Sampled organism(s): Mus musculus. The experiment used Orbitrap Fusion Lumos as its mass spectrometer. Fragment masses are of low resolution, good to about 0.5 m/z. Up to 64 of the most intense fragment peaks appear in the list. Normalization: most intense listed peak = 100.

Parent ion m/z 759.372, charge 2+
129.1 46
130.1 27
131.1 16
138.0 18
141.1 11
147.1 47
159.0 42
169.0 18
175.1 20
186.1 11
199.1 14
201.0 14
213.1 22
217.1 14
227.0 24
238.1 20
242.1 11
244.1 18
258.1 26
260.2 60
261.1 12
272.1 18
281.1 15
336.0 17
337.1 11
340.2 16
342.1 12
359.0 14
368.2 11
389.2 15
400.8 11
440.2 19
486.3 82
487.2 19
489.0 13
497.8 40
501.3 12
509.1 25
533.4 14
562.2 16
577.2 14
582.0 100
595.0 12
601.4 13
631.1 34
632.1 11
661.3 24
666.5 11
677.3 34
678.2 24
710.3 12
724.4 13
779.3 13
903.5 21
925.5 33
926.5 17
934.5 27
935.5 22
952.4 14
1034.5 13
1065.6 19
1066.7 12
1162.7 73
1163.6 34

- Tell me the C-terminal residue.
  K = lysine.

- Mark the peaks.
  y1-H2O at 129.1, b2-H2O at 141.1, y1 at 147.1, b2 at 159.0, y2-H2O at 242.1, b3 at 258.1, y2 at 260.2, y3 at 389.2, y4 at 486.3, y4 M+1 at 487.2, y9-H3PO4++ at 497.8, y11-H3PO4++ or y10++ at 582.0, y5 at 601.4, y11++ at 631.1, prec-H3PO4++ at 710.3, y8 at 925.5, y8 M+1 at 926.5, b10-H3PO4 at 934.5, y10-H3PO4 at 1065.6, y10-H3PO4 M+1 at 1066.7, y11-H3PO4 at 1162.7, y10 at 1163.6

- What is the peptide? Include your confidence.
  SAVPAS(+79.97)PARDPELK, 99%